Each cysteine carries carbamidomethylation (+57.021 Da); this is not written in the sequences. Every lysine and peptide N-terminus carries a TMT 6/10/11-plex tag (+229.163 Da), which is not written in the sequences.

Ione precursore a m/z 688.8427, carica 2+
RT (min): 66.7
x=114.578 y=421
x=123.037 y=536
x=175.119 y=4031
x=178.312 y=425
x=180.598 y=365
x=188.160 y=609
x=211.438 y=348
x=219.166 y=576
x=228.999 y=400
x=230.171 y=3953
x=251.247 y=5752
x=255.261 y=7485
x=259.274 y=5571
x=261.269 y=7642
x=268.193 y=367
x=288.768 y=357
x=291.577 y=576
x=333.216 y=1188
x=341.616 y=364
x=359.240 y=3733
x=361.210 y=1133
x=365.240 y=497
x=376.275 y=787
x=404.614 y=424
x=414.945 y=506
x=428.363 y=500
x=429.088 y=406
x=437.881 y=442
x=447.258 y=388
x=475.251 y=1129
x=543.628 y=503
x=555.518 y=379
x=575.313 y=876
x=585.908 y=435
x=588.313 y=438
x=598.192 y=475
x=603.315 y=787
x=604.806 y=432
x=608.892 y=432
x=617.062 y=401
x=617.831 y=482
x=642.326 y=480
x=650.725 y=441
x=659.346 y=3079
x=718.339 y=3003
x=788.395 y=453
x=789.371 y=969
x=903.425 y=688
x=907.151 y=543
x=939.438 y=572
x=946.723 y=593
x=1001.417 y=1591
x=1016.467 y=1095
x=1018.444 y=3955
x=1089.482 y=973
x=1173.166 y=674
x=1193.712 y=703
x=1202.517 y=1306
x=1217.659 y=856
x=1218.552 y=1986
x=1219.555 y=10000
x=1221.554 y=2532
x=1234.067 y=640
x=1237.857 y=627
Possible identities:
#1 MNQDANDALR (99%)
Modified residues: only the fixed ones
Monoisotopic mass: 1375.6717 Da
Precursor mass error: -0.6 ppm
Share of listed intensity explained: 36%
Cleavages seen: 9 of 9
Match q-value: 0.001
Residues whose order the peaks leave open: none
Peaks accounted for:
| m/z | ion |
|---|---|
| 175.119 | y(1) +R |
| 359.240 | y(3) +AL |
| 588.313 | y(5) +ND |
| 659.346 | y(6) +A |
| 1016.467 | y(9) +NQD |
| 361.210 | b(1) +M |
| 475.251 | b(2) +N |
| 603.315 | b(3) +Q |
| 718.339 | b(4) +D |
| 789.371 | b(5) +A |
| 903.425 | b(6) +N |
| 1018.444 | b(7) +D |
| 1089.482 | b(8) +A |
| 642.326 | y(6)-NH3 |
| 1001.417 | b(7)-NH3 |
| 333.216 | a(1) |
| 447.258 | a(2) |
| 575.313 | a(3) |
| 230.171 | tag ion |

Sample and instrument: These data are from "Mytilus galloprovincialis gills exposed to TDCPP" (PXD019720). Sampled organism(s): Mytilus galloprovincialis. The sample: run type: fraction series; material: gills; mixed conditions: control, solvent control (acetone) and TDCPP 10 µg/L at 7 and 28 days; extract: high pH reversed-phase peptide fraction; fraction: fraction 2. The proteins were cleaved with trypsin. Source instrument: LTQ Orbitrap Elite.